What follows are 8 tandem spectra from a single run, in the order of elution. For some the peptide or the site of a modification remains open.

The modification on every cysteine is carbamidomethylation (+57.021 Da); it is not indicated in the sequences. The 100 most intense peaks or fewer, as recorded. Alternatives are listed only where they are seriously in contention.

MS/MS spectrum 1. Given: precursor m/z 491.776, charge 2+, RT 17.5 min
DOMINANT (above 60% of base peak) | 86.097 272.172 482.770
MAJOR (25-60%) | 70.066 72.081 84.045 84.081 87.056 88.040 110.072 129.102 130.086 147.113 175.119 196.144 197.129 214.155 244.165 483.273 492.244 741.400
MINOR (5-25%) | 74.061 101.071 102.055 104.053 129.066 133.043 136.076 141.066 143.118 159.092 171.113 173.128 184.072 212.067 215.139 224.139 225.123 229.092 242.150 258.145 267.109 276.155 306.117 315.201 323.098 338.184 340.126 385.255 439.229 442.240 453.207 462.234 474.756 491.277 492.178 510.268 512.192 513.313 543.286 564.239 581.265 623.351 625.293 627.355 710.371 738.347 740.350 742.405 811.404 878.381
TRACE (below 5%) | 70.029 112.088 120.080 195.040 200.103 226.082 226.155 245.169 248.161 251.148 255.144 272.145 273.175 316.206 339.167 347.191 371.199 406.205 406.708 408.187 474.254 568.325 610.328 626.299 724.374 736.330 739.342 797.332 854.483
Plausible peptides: {"QLNNQLPR": "99%"}
Matched intensity: 39%; Cleavages seen: 7 of 7; Taxon: Nezara viridula
Assignments:
- 70.066: Imm-P
- 84.045: Imm-Q-17
- 86.097: Imm-L/I
- 87.056: Imm-N
- 101.071: a1
- 112.088: Imm-R-17
- 175.119: y1
- 214.155: a2
- 224.139: b2-18
- 225.123: b2-17
- 242.150: b2
- 255.144: y2-17
- 272.172: y2
- 273.175: y2 iso1
- 338.184: b3-18
- 339.167: b3-17
- 385.255: y3
- 453.207: b4-17
- 482.770: prec-18(2+)
- 483.273: prec-18(2+) iso1
- 513.313: y4
- 581.265: b5-17
- 610.328: y5-17
- 627.355: y5
- 724.374: y6-17
- 741.400: y6
- 742.405: y6 iso1
- 854.483: y7

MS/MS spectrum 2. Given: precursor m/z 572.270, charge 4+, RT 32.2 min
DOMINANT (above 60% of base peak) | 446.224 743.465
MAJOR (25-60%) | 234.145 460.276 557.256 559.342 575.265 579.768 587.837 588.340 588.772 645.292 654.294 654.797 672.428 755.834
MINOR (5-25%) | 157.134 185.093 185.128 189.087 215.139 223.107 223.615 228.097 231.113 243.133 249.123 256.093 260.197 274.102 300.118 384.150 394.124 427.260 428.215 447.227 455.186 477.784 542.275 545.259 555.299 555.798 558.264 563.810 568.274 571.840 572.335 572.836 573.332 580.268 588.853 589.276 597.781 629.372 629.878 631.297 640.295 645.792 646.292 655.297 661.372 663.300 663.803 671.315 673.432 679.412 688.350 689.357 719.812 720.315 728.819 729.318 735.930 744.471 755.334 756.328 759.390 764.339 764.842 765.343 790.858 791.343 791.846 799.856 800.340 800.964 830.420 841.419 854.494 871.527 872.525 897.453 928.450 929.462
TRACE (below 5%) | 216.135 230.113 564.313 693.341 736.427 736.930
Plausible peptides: {"EFPTHVATHSSMMAALEPDSK": "99%"}
Matched intensity: 44%; Cleavages seen: 8 of 20; Taxon: Nezara viridula
Assignments:
- 216.135: y2-18
- 223.615: y4(2+)
- 234.145: y2
- 249.123: a2
- 300.118: int. PDS
- 428.215: y4-18
- 446.224: y4
- 447.227: y4 iso1
- 545.259: b10-18(2+)
- 557.256: y5-18
- 558.264: y5-18 iso1
- 575.265: y5
- 588.772: b11-18(2+)
- 589.276: b11-18(2+) iso1
- 597.781: b11(2+)
- 654.294: b12-18(2+)
- 654.797: b12-18(2+) iso1
- 655.297: b12-18(2+) iso2
- 663.300: b12(2+)
- 663.803: b12(2+) iso1
- 688.350: y6
- 689.357: y6 iso1
- 693.341: b6-18
- 719.812: b13-18(2+)
- 720.315: b13-18(2+) iso1
- 728.819: b13(2+)
- 755.334: b14-18(2+)
- 755.834: b14-18(2+) iso1
- 759.390: y7
- 764.339: b14(2+)
- 764.842: b14(2+) iso1
- 765.343: b14(2+) iso2
- 790.858: b15-18(2+)
- 799.856: b15(2+)
- 830.420: y8

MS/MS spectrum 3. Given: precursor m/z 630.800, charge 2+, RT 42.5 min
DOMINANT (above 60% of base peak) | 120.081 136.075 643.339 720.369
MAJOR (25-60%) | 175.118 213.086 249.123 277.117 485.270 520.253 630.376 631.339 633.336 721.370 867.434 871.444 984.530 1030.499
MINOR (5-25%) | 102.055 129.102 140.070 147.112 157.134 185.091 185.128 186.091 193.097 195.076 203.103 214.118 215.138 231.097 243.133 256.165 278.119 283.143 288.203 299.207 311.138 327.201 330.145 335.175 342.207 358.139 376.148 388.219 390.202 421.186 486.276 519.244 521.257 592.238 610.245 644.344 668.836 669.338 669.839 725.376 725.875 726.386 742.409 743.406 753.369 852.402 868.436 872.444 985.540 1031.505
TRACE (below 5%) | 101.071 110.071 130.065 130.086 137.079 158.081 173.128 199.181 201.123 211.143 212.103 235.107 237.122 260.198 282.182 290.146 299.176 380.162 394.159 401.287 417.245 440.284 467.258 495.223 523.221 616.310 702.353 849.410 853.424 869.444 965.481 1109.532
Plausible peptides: {"ETYFSIVMDR": "99%"}
Matched intensity: 47%; Cleavages seen: 8 of 9; Taxon: Nezara viridula
Assignments:
- 102.055: a1
- 120.081: Imm-F
- 136.075: Imm-Y
- 137.079: Imm-Y iso1
- 173.128: int. SI-28
- 175.118: y1
- 201.123: int. SI
- 203.103: a2
- 213.086: b2-18
- 231.097: b2
- 235.107: int. FS
- 283.143: int. YF-28
- 290.146: y2
- 311.138: int. YF
- 376.148: b3-18
- 394.159: b3
- 421.186: y3
- 520.253: y4
- 521.257: y4 iso1
- 523.221: b4-18
- 610.245: b5-18
- 616.310: y5-17
- 633.336: y5
- 702.353: y6-18
- 720.369: y6
- 721.370: y6 iso1
- 867.434: y7
- 868.436: y7 iso1
- 869.444: y7 iso2
- 1030.499: y8
- 1031.505: y8 iso1
Another precursor seems to contribute: FEIEVPEELR (2+), giving b2 277.117, y2 288.203, b3 390.202, y3 417.245, b4 519.244, y5 643.339, y6 742.409, y7 871.444, y8 984.530

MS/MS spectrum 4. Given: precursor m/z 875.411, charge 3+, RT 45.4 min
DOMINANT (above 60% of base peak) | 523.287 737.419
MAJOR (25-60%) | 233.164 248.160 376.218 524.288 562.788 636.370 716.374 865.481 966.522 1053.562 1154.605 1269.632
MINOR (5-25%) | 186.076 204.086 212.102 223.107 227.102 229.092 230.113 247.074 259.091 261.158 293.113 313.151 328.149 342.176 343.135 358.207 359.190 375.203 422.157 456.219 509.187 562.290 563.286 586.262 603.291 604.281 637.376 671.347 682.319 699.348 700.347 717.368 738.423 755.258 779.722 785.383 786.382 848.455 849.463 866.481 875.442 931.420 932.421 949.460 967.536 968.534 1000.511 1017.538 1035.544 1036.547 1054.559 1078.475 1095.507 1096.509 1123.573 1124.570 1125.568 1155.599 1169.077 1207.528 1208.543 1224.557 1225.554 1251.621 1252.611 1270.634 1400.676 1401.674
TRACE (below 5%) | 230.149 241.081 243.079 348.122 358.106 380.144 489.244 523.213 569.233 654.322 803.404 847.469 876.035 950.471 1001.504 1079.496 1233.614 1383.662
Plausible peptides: {"FLNNNLSYEEMDTSTQTIFQTK": "99%"}
Matched intensity: 74%; Cleavages seen: 18 of 21; Taxon: Nezara viridula
Assignments:
- 212.102: int. TQ-18
- 229.092: int. NN
- 230.113: int. TQ
- 230.149: y2-18
- 233.164: a2
- 241.081: int. EE-18
- 247.074: int. MD
- 248.160: y2
- 259.091: int. EE
- 261.158: b2
- 293.113: int. YE
- 342.176: int. LNN
- 343.135: int. NNN
- 348.122: int. MDT
- 358.207: y3-18
- 359.190: y3-17
- 375.203: b3
- 376.218: y3
- 380.144: int. SYE
- 422.157: int. YEE
- 456.219: int. LNNN
- 489.244: b4
- 509.187: int. SYEE
- 523.287: y4
- 524.288: y4 iso1
- 586.262: b5-17
- 603.291: b5
- 636.370: y5
- 637.376: y5 iso1
- 699.348: b6-17
- 700.347: b6-17 iso1
- 716.374: b6
- 737.419: y6
- 738.423: y6 iso1
- 785.383: b7-18
- 786.382: b7-17
- 803.404: b7
- 847.469: y7-18
- 848.455: y7-17
- 849.463: y7-17 iso1
- 865.481: y7
- 866.481: y7 iso1
- 966.522: y8
- 1035.544: y9-18
- 1036.547: y9-17
- 1053.562: y9
- 1054.559: y9 iso1
- 1078.475: b9-17
- 1095.507: b9
- 1096.509: b9 iso1
- 1154.605: y10
- 1155.599: y10 iso1
- 1207.528: b10-17
- 1224.557: b10
- 1225.554: b10 iso1
- 1251.621: y11-18
- 1269.632: y11
- 1270.634: y11 iso1
- 1383.662: y12-17
- 1400.676: y12
- 1401.674: y12 iso1

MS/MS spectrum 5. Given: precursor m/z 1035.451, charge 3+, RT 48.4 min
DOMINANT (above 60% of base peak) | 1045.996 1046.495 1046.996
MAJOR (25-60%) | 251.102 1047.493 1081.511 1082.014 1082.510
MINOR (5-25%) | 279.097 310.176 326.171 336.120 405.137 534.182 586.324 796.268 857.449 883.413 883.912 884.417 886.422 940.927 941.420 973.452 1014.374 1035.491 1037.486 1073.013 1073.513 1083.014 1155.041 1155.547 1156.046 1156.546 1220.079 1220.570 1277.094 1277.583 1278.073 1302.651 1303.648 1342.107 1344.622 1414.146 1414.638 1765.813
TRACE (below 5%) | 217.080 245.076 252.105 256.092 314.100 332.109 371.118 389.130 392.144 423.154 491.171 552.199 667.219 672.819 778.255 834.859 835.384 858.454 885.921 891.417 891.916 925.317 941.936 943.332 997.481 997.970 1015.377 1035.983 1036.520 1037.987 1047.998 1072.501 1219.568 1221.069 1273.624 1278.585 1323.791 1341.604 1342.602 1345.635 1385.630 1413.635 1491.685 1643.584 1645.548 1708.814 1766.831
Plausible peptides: {"DYGSEDEFAPLDGQCFSLTDRDYIYK": "99%"}
Matched intensity: 80%; Cleavages seen: 16 of 25; Taxon: Nezara viridula
Assignments:
- 217.080: int. SE
- 245.076: int. ED
- 251.102: a2
- 252.105: a2 iso1
- 279.097: b2
- 310.176: y2
- 314.100: int. SED-18
- 326.171: int. PLD
- 332.109: int. SED
- 336.120: b3
- 389.130: int. GSED
- 392.144: int. DEF
- 405.137: b4-18
- 423.154: b4
- 534.182: b5-18
- 552.199: b5
- 586.324: y4
- 667.219: b6
- 778.255: b7-18
- 796.268: b7
- 857.449: y6
- 858.454: y6 iso1
- 883.413: y14(2+)
- 883.912: y14(2+) iso1
- 884.417: y14(2+) iso2
- 925.317: b8-18
- 940.927: y15(2+)
- 943.332: b8
- 997.481: y16(2+)
- 1014.374: b9
- 1015.377: b9 iso1
- 1037.486: y17-17(2+)
- 1037.987: y17-17(2+) iso1
- 1045.996: y17(2+)
- 1046.495: y17(2+) iso1
- 1046.996: y17(2+) iso2
- 1047.493: y17(2+) iso3
- 1072.501: y18-18(2+)
- 1073.013: y18-17(2+)
- 1073.513: y18-17(2+) iso1
- 1081.511: y18(2+)
- 1082.014: y18(2+) iso1
- 1082.510: y18(2+) iso2
- 1083.014: y18(2+) iso3
- 1155.041: y19(2+)
- 1155.547: y19(2+) iso1
- 1156.046: y19(2+) iso2
- 1156.546: y19(2+) iso3
- 1219.568: y20(2+)
- 1273.624: y10
- 1277.094: y21(2+)
- 1341.604: y22(2+)
- 1342.107: y22(2+) iso1
- 1342.602: y22(2+) iso2
- 1413.635: y24(2+)
- 1414.146: y24(2+) iso1
- 1414.638: y24(2+) iso2
- 1708.814: y13
- 1765.813: y14
- 1766.831: y14 iso1

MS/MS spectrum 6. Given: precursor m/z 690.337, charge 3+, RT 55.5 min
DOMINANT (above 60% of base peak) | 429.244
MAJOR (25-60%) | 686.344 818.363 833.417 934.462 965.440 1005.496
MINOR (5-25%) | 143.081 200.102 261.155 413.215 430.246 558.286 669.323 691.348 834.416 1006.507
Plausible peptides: {"AAAQAFEEFVATFQEPANK": "99%"}
Matched intensity: 97%; Cleavages seen: 11 of 18; Taxon: Nezara viridula
Assignments:
- 143.081: b2
- 200.102: int. AQ
- 261.155: y2
- 413.215: b5
- 429.244: y4
- 430.246: y4 iso1
- 558.286: y5
- 669.323: y6-17
- 686.344: y6
- 818.363: b8
- 833.417: y7
- 834.416: y7 iso1
- 934.462: y8
- 965.440: b9
- 1005.496: y9
- 1006.507: y9 iso1

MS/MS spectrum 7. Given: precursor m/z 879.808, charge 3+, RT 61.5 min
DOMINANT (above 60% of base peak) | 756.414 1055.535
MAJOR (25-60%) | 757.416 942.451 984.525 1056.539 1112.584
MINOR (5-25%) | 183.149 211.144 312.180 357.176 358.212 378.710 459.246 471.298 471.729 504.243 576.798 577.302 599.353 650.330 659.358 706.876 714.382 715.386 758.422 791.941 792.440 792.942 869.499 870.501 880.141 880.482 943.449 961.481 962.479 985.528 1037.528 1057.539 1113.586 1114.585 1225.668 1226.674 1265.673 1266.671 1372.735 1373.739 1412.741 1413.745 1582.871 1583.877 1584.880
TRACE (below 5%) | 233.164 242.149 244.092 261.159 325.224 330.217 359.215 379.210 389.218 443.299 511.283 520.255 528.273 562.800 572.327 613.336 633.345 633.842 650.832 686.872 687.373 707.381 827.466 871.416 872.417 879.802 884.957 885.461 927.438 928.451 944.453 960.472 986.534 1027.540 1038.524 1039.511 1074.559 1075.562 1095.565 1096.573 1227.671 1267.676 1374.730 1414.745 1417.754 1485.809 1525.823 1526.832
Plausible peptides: {"KPVADGTSDAIPIFLQDIPSLFHR": "99%"}
Matched intensity: 93%; Cleavages seen: 16 of 23; Taxon: Nezara viridula
Assignments:
- 183.149: int. IP-28
- 211.144: int. IP
- 233.164: int. IF-28
- 242.149: int. LQ
- 244.092: int. QD
- 261.159: int. IF
- 312.180: y2
- 325.224: b3
- 357.176: int. LQD
- 358.212: int. PIF
- 359.215: int. PIF iso1
- 378.710: y6(2+)
- 379.210: y6(2+) iso1
- 389.218: int. FLQ
- 459.246: y3
- 471.298: int. IPIF
- 471.729: b10(2+)
- 504.243: int. FLQD
- 511.283: b5
- 528.273: b11(2+)
- 572.327: y4
- 576.798: b12(2+)
- 577.302: b12(2+) iso1
- 599.353: int. PIFLQ
- 613.336: y10(2+)
- 633.345: b13(2+)
- 633.842: b13(2+) iso1
- 659.358: y5
- 686.872: y11(2+)
- 687.373: y11(2+) iso1
- 706.876: b14(2+)
- 707.381: b14(2+) iso1
- 714.382: int. PIFLQD
- 715.386: int. PIFLQD iso1
- 756.414: y6
- 757.416: y6 iso1
- 758.422: y6 iso2
- 791.941: y13(2+)
- 792.440: y13(2+) iso1
- 792.942: y13(2+) iso2
- 869.499: y7
- 870.501: y7 iso1
- 871.416: b9
- 872.417: b9 iso1
- 879.802: prec(3+)
- 880.141: prec(3+) iso1
- 880.482: prec(3+) iso2
- 884.957: b17(2+)
- 885.461: b17(2+) iso1
- 942.451: b10
- 943.449: b10 iso1
- 944.453: b10 iso2
- 984.525: y8
- 985.528: y8 iso1
- 986.534: y8 iso2
- 1027.540: a11
- 1037.528: b11-18
- 1038.524: b11-18 iso1
- 1055.535: b11
- 1056.539: b11 iso1
- 1057.539: b11 iso2
- 1095.565: y9-17
- 1096.573: y9-17 iso1
- 1112.584: y9
- 1113.586: y9 iso1
- 1114.585: y9 iso2
- 1225.668: y10
- 1226.674: y10 iso1
- 1227.671: y10 iso2
- 1265.673: b13
- 1266.671: b13 iso1
- 1267.676: b13 iso2
- 1372.735: y11
- 1373.739: y11 iso1
- 1412.741: b14
- 1413.745: b14 iso1
- 1414.745: b14 iso2
- 1485.809: y12
- 1525.823: b15
- 1526.832: b15 iso1
- 1582.871: y13
- 1583.877: y13 iso1
- 1584.880: y13 iso2

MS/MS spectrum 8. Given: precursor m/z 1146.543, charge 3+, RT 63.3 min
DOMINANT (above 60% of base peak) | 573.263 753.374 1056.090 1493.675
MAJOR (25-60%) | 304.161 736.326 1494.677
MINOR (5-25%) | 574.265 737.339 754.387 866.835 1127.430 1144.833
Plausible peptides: {"QTDPPTIPVSNLFSEGNFPVGLEMMYPGDER": "60%"}
Assignments:
- 304.161: y2
- 573.263: y5
- 574.265: y5 iso1
- 736.326: y6
- 753.374: b7
- 1493.675: y13
- 1494.677: y13 iso1

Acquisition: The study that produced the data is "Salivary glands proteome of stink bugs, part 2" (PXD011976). organism=Nezara viridula. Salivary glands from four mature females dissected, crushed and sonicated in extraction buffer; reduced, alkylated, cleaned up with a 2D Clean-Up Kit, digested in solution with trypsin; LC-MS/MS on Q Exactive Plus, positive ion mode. Sample details: material: salivary glands; sex and stage: mature female; extract: soluble protein extract, trypsin digest. The protease used was trypsin. Source instrument: Q Exactive Plus.